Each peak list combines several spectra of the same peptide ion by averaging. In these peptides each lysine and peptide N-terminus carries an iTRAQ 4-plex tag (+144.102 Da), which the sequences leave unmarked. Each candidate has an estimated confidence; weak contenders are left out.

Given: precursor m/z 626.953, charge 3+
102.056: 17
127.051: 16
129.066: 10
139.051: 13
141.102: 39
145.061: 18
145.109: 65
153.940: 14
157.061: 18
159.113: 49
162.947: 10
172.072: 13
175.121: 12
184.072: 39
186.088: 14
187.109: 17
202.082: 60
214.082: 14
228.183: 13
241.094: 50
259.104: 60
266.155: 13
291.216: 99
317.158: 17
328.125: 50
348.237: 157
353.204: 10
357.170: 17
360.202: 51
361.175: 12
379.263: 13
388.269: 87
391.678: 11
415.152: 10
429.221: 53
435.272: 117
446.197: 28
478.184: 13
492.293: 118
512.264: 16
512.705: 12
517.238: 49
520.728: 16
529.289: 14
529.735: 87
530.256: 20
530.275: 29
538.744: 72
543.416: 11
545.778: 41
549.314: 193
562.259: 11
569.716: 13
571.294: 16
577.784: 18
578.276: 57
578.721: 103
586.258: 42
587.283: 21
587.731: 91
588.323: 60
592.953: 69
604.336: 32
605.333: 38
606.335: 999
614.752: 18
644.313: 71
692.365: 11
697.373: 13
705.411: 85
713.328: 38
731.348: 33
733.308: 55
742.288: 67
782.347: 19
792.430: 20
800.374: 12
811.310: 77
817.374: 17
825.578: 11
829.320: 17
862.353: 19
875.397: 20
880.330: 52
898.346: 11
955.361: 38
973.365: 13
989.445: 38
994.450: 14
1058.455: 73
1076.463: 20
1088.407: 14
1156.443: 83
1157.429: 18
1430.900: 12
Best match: TNS(ph)TGGSSGNSVGGGSGK
Posterior probability: 0.80
Not ruled out: TNST(ph)GGSSGNSVGGGSGK 0.15
Protein's organism: Mus musculus
Annotated peaks, taking the likeliest candidate: 127.05 int. GS-H2O, 145.06 int. GS, 145.11 intact tag, 159.11 int. SV-CO, 172.07 int. GN, 184.07 int. NS-H2O, 187.11 int. SV, 202.08 int. NS, 241.09 int. SGN-H2O, 259.10 int. SGN, 266.16 y5-H2O^2, 291.22 y1, 348.24 y2, 353.20 y7^2, 360.20 b2, 429.22 b3-H3PO4, 435.27 y3, 492.29 y4, 530.28 b4-H3PO4, 549.31 y5, 587.28 b5-H3PO4, 588.32 y6-H2O, 606.34 y6, 644.31 b6-H3PO4, 705.41 y7, 731.35 b7-H3PO4, 742.29 b6, 792.43 y8, 811.31 b7-H2O, 817.37 y17^2, 829.32 b7, 875.40 b9-H3PO4, 898.35 b8-H2O, 955.36 b9-H2O, 973.37 b9, 989.45 b10-H3PO4, 1076.46 b11-H3PO4, 1156.44 b11-H2O, 1157.43 b11-NH3

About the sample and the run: Sample source (organism): Mus musculus. Tandem mass spectra were obtained by HCD.